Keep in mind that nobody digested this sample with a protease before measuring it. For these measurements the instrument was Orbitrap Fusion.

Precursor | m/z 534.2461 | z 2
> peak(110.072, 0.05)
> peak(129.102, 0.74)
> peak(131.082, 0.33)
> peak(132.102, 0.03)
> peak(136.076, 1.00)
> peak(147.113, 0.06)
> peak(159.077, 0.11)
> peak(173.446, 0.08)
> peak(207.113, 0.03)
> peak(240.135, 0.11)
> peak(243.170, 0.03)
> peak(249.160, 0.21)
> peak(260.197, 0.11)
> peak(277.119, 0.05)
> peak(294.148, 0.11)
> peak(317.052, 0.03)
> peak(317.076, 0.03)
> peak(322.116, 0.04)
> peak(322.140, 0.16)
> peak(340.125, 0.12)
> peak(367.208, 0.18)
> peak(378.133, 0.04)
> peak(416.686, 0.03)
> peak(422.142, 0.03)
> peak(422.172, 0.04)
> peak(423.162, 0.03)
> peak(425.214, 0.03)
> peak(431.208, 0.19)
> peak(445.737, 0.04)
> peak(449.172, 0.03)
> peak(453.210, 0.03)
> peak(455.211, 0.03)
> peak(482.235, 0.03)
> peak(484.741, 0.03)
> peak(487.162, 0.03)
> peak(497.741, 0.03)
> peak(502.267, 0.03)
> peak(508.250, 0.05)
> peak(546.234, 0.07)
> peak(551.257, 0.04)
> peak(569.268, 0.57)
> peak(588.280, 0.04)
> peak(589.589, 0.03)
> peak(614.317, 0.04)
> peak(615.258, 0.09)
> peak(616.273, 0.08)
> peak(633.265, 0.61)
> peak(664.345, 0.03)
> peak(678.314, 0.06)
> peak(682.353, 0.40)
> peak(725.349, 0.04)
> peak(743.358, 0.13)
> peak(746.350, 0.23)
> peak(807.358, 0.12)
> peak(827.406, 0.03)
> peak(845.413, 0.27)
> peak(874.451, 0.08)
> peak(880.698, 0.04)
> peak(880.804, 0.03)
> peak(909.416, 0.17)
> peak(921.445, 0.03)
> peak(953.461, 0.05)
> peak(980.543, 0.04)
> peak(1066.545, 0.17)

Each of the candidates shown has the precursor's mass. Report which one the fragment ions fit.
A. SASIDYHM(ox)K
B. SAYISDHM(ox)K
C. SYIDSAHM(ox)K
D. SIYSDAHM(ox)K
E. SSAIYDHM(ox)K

B (SAYISDHM(ox)K). Matched b and y fragment ions: 6 for A, 10 for B, 3 for C, 3 for D and 4 for E.

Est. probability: 99%
Marked peaks: imm(H) 110.072 | y1-18 129.102 | a2 131.082 | imm(Y) 136.076 | y1 147.113 | b2 159.077 | y2-17 277.119 | y2 294.148 | internal SDH-18 322.116 | b3 322.140 | internal SDH 340.125 | y3-64 367.208 | y3 431.208 | internal ISDH 453.210 | y7^2 455.211 | y4-64 482.235 | internal SDHM(ox) 487.162 | y4 546.234 | y5-64 569.268 | y5-18 615.258 | y5 633.265 | y6-64 682.353 | y6 746.350 | y7-64 845.413 | y7 909.416